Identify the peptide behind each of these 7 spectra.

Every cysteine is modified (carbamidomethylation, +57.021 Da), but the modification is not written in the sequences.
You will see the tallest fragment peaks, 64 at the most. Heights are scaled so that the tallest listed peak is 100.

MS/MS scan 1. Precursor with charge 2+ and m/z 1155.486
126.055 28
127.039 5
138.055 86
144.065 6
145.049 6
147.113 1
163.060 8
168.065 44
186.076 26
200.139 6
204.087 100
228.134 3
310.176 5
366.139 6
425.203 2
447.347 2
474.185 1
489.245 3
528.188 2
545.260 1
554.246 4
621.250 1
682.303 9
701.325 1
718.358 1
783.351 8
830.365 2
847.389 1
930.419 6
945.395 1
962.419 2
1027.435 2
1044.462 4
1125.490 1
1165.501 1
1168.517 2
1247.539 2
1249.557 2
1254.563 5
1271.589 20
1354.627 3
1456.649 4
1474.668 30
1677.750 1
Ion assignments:
y1	147.113
y2	310.176
y3	425.203
y4	554.246
y6	682.303
y7	783.351
y8	930.419
y9	1044.462
b2	228.134
b4	489.245
b8	847.389
b9	962.419
b10	1125.490
y9-NH3	1027.435
b7-NH3	701.325
b8-NH3	830.365
b9-NH3	945.395
a2	200.139
ox HexNAc fragment	138.055
ox HexNAc fragment	144.065
ox HexNAc-2H2O	168.065
ox HexNAc-H2O	186.076
ox HexNAc	204.087
ox HexHexNAc	366.139
ox Hex2HexNAc	528.188
Y0	1271.589
Y1	1474.668
Y2	1677.750
Suggested sequence: NLNFTGAEDYK plus an N-glycan near 1038 Da; its composition is open
Reliability: highly likely, 90%

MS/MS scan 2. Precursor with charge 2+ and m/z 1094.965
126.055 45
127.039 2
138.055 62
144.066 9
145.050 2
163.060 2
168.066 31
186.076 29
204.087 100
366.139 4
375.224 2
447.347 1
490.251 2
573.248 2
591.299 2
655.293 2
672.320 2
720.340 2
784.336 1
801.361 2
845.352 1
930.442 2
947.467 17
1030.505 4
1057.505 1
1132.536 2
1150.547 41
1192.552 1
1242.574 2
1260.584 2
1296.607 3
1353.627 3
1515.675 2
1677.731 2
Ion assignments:
y3	375.224
y4	490.251
y5	591.299
y6	720.340
b5	573.248
b6	672.320
b7	801.361
b6-NH3	655.293
b7-NH3	784.336
ox HexNAc fragment	138.055
ox HexNAc fragment	144.066
ox HexNAc-2H2O	168.066
ox HexNAc-H2O	186.076
ox HexNAc	204.087
ox HexHexNAc	366.139
Y0	947.467
Y1	1150.547
Y1+Fuc	1296.607
Y2	1353.627
Y3	1515.675
Y4	1677.731
Suggested sequence: IN[+1241.4545]ETDVEK
Reliability: highly likely, 90%
Mods: an N-glycan of composition HexNAc3Hex3Fuc1 on N2

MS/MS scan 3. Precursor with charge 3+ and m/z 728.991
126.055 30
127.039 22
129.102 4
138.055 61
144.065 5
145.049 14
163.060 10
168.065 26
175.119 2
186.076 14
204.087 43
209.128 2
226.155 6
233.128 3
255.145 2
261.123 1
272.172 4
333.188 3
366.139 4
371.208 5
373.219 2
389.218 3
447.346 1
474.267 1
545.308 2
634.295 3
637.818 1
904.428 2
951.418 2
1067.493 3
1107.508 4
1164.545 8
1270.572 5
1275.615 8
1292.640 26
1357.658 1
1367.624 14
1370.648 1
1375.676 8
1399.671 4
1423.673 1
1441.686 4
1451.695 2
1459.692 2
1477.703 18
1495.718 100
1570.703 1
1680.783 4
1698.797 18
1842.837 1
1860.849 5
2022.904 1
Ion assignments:
y1	175.119
y2	272.172
y3	373.219
y4	474.267
y5	634.295
y8	904.428
y9	1067.493
y10	1164.545
b2	226.155
b3	389.218
b5	545.308
y2-NH3	255.145
b2-NH3	209.128
b3-H2O	371.208
ox HexNAc fragment	138.055
ox HexNAc fragment	144.065
ox HexNAc-2H2O	168.065
ox HexNAc-H2O	186.076
ox HexNAc	204.087
ox HexHexNAc	366.139
Y0	1292.640
Y1	1495.718
Y2	1698.797
Y3	1860.849
Y4	2022.904
PY-CO internal	233.128
PY internal	261.123
Suggested sequence: KPYGVN[+892.3172]CTTPR
Reliability: highly likely, 90%
Mods: an N-glycan of composition HexNAc2Hex3 on N6

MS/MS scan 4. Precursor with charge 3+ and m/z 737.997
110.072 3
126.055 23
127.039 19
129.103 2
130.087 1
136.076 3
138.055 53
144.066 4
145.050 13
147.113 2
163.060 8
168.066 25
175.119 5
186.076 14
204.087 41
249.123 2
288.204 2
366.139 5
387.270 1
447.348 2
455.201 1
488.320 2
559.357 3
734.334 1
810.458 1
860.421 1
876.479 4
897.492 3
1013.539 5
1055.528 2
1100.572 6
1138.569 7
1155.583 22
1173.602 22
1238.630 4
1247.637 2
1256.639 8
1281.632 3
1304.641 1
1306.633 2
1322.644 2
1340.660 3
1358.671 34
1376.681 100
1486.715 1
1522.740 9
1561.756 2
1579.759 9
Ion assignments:
y1	175.119
y2	288.204
y3	387.270
y4	488.320
y5	559.357
y7	810.458
y8	897.492
a2	249.123
ox HexNAc fragment	138.055
ox HexNAc fragment	144.066
ox HexNAc-2H2O	168.066
ox HexNAc-H2O	186.076
ox HexNAc	204.087
ox HexHexNAc	366.139
Y0	1173.602
Y1	1376.681
Y1+Fuc	1522.740
Y2	1579.759
H immonium	110.072
Suggested sequence: EFSHN[+1038.3751]ATVLR
Reliability: highly likely, 90%
Mods: an N-glycan of composition HexNAc2Hex3Fuc1 on N5

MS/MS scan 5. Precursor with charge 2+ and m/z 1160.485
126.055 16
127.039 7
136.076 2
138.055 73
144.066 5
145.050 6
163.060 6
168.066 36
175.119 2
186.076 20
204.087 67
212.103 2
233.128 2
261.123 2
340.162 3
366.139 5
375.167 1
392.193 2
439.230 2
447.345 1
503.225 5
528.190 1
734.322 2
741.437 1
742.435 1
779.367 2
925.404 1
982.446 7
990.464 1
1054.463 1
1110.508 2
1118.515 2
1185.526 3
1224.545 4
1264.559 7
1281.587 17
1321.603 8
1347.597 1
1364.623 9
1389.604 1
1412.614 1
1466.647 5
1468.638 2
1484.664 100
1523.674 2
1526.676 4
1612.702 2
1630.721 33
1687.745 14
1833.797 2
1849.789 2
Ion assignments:
y1	175.119
y3	439.230
y6	779.367
y9	1118.515
b2	261.123
b3	375.167
b4	503.225
a2	233.128
ox HexNAc fragment	138.055
ox HexNAc fragment	144.066
ox HexNAc-2H2O	168.066
ox HexNAc-H2O	186.076
ox HexNAc	204.087
ox HexHexNAc	366.139
ox Hex2HexNAc	528.190
Y3^2	925.404
Y0	1281.587
Y1	1484.664
Y1+Fuc	1630.721
Y2	1687.745
Y2+Fuc	1833.797
Y3	1849.789
PN internal	212.103
PNQ internal	340.162
Y immonium	136.076
Suggested sequence: YPNQPN[+1038.3751]ETYR
Reliability: highly likely, 90%
Mods: an N-glycan of composition HexNAc2Hex3Fuc1 on N6

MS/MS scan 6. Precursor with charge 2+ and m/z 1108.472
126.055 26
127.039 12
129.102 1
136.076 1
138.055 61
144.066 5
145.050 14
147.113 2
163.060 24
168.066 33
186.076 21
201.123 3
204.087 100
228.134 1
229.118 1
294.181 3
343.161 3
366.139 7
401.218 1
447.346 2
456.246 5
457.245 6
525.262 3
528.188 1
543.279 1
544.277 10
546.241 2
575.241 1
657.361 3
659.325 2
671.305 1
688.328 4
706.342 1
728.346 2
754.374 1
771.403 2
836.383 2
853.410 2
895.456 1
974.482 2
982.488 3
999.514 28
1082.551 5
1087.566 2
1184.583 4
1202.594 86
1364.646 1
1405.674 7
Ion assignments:
y1	147.113
y2	294.181
y3	457.245
y4	544.277
y5	657.361
y6	771.403
b2	229.118
b3	343.161
b4	456.246
b5	543.279
b6	706.342
b7	853.410
y1-H2O	129.102
y6-NH3	754.374
b5-H2O	525.262
b6-H2O	688.328
b7-NH3	836.383
a2	201.123
ox HexNAc fragment	138.055
ox HexNAc fragment	144.066
ox HexNAc-2H2O	168.066
ox HexNAc-H2O	186.076
ox HexNAc	204.087
ox HexHexNAc	366.139
ox Hex2HexNAc	528.188
Y0	999.514
Y1	1202.594
Y2	1405.674
IN internal	228.134
Y immonium	136.076
Suggested sequence: DIN[+1216.4229]LSYFK
Reliability: highly likely, 90%
Mods: an N-glycan of composition HexNAc2Hex5 on N3

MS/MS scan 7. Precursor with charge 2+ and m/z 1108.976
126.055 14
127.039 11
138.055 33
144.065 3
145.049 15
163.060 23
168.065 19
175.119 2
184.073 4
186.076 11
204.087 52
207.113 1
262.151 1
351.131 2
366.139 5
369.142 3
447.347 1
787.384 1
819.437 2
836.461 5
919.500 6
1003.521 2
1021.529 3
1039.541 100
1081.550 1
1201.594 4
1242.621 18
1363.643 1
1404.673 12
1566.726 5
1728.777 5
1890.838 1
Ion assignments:
y1	175.119
y2	262.151
a2	207.113
ox HexNAc fragment	138.055
ox HexNAc fragment	144.065
ox HexNAc-2H2O	168.065
ox HexNAc-H2O	186.076
ox HexNAc	204.087
ox HexHexNAc	366.139
Y0	836.461
Y1	1039.541
Y2	1242.621
Y3	1404.673
Y4	1566.726
Y5	1728.777
Suggested sequence: SFLN[+1378.4757]LSR selected as M+2
Reliability: highly likely, 90%
Mods: an N-glycan of composition HexNAc2Hex6 on N4

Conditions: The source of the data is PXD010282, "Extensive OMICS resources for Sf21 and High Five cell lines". Species listed for the study: Spodoptera frugiperda and Trichoplusia ni. The proteins were cleaved with trypsin. Processing: isotope clusters collapsed and converted to charge 1; other peaks left as measured.